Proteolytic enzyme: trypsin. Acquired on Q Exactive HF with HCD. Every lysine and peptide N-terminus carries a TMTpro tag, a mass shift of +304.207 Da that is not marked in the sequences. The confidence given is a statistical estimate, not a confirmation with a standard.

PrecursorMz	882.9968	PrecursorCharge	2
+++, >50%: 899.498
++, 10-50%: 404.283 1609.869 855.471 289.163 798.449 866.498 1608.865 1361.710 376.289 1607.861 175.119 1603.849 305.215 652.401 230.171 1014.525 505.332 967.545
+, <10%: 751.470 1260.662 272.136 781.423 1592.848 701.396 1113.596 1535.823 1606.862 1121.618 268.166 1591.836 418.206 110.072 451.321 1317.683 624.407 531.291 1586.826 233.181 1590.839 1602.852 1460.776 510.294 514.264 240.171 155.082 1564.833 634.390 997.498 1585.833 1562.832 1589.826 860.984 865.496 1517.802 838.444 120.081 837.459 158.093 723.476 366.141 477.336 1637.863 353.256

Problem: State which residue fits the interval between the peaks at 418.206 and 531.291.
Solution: The peaks are 113.085 apart, matching leucine or isoleucine (L/I) with residue mass 113.084.

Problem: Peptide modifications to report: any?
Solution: No, nothing to report.

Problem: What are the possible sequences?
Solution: {"VTFVDTPGIIENR": "confident, 99%"}

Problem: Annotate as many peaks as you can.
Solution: 175.119 is y1, 289.163 is y2, 418.206 is y3, 531.291 is y4, 701.396 is y6, 798.449 is y7, 899.498 is y8, 1014.525 is y9, 1113.596 is y10, 1260.662 is y11, 1361.710 is y12, 404.283 is b1, 505.332 is b2, 652.401 is b3, 751.470 is b4, 866.498 is b5, 967.545 is b6, 1121.618 is b8, 158.093 is y1-NH3, 272.136 is y2-NH3, 514.264 is y4-NH3, 781.423 is y7-NH3, 997.498 is y9-NH3, 634.390 is b3-H2O, 376.289 is a1, 477.336 is a2, 624.407 is a3, 723.476 is a4, 155.082 is int. PG, 268.166 is int. PGI, 510.294 is int. PGIIE, 120.081 is F immonium, 305.215 is intact tag

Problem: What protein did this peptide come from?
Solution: Sarcalumenin (Srl, Q7TQ48), residues 185 to 197.